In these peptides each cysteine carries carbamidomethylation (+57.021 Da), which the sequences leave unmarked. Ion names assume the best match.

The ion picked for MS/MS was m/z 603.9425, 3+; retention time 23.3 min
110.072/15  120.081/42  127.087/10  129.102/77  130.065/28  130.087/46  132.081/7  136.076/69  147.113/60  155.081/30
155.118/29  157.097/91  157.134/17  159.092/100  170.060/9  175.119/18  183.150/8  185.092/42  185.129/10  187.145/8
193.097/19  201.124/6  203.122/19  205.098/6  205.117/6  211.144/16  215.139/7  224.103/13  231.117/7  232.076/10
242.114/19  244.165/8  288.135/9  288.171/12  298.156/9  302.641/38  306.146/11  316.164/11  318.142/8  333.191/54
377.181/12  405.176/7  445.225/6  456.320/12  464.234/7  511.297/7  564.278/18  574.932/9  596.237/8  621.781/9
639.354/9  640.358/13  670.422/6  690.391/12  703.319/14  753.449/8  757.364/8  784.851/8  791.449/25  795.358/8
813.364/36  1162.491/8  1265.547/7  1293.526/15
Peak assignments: 147.113 is y1 +K, 333.191 is y2 +W, 464.234 is y3 +M, 564.278 is y8(2+), 621.781 is y9(2+) +D, 703.319 is y10(2+) +Y, 784.851 is y11(2+) +Y, 813.364 is y12(2+) +G, 574.932 is y13(3+) +P, 185.092 is b2 +SP, 242.114 is b3 +G, 405.176 is b4 +Y, 129.102 is y1-18, 130.087 is y1-17, 316.164 is y2-17, 224.103 is b3-18, 157.097 is a2, 377.181 is a4, 127.087 is int(PG-28), 155.081 is int(PG), 288.135 is int(WT), 318.142 is int(PGY), 596.237 is int(PGYYD), 136.076 is imm Y, 159.092 is imm W
Suggested sequence: SPGYYDGRYWTMWK
Estimated probability: 99%
Alternatives: n/a
Modifications: none
Formula: C86H112N20O22S
Calculated monoisotopic mass: 1808.7981 Da
Precursor mass error: +4.2 ppm
Matched intensity: 60%
Bonds covered: 9 of 13
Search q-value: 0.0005

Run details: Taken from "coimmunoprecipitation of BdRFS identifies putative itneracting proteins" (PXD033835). Origin (species): Brachypodium distachyon. The study looks for proteins that interact with the Brachypodium distachyon Regulator of Stress and Flowering protein (BdRFS) in healthy leaf tissue. An N-terminally His-SUMO-tagged BdRFS, truncated by its first 45 residues to make it soluble, was used as bait for co-immunoprecipitation, and the eluted proteins were identified by LC-MS/MS. Sample details: material: leaf; health: healthy; extract: co-immunoprecipitation eluate, in-gel trypsin digest. Proteins were digested with trypsin. Measured on Q Exactive HF (HCD).